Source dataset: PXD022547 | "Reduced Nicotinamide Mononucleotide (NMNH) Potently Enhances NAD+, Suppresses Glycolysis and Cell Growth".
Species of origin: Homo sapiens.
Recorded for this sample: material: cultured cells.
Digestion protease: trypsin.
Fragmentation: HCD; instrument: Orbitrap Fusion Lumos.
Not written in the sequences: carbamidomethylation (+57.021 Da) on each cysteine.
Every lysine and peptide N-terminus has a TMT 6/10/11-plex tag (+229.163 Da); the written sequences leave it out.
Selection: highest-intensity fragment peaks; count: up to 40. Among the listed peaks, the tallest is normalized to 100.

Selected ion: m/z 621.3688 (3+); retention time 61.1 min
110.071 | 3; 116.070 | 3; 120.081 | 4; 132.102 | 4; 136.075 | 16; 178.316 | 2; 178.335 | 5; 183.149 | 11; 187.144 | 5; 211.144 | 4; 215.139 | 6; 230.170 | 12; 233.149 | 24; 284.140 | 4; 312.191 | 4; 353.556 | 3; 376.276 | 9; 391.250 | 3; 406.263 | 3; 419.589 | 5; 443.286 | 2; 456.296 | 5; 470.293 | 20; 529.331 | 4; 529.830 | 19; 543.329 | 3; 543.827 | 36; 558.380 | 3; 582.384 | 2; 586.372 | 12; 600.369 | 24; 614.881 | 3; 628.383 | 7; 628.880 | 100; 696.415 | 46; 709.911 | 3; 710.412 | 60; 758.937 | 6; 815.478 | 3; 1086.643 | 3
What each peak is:
132.10 y1
233.15 y2
443.29 y4
406.26 b3++
470.29 b4++
1086.64 b5
543.83 b5++
600.37 b6++
628.88 b7++
710.41 b8++
758.94 b9++
815.48 b10++
215.14 y2-H2O
183.15 internal PI-CO
211.14 internal PI
312.19 internal PIT
110.07 imm. H
120.08 imm. F
136.08 imm. Y
230.17 whole tag
Best candidate: KHSQFIGYPITL
ID confidence: 0.50
Other candidates: KHSQFLGYPITL [0.50]
Neutral mass: 1861.085 Da